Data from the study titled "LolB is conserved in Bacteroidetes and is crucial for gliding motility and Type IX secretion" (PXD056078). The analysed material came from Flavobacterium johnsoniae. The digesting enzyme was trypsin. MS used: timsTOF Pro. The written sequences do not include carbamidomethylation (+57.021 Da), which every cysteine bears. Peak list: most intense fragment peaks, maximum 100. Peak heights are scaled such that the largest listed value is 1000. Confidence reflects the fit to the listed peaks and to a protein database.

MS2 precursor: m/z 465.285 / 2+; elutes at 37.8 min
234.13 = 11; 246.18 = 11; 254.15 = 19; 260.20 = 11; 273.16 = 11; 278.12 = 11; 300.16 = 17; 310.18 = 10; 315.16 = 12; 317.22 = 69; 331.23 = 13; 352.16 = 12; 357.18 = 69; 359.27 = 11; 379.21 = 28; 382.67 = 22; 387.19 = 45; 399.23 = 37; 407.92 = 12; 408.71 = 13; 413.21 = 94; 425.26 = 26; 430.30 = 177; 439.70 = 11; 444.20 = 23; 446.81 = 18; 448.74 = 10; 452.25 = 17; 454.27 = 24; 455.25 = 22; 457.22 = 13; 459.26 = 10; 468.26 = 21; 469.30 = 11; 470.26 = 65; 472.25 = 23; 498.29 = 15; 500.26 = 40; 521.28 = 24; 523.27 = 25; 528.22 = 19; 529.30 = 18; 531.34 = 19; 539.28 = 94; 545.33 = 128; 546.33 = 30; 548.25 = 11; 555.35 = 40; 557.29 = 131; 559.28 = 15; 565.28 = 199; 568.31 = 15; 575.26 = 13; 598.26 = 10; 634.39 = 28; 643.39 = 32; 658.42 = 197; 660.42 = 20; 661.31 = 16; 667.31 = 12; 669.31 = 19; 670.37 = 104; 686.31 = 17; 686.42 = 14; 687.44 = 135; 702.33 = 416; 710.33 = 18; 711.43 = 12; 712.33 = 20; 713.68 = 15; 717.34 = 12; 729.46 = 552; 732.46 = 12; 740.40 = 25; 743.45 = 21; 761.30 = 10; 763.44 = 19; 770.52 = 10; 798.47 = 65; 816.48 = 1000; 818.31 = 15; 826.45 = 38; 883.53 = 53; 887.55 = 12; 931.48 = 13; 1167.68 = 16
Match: ISALDLGIK, probability 0.99
Elemental formula: C42H76N10O13
Calculated mass: 928.5593 Da
Backbone bonds with an ion: 7 of 8
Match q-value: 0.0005
From protein: Carbamoyl phosphate synthase small chain (carA, A0A1M5L6Y3)
Observed mass: 928.555 Da
Identified fragments: 260.20 (y_2) | 317.22 (y_3) | 430.30 (y_4) | 545.33 (y_5) | 658.42 (y_6) | 729.46 (y_7) | 816.48 (y_8) | 500.26 (b_5) | 670.37 (b_7) | 711.43 (y_7-H2O) | 798.47 (y_8-H2O) | 254.15 (b_3-H2O) | 300.16 (internal ALD) | 387.19 (internal SALD)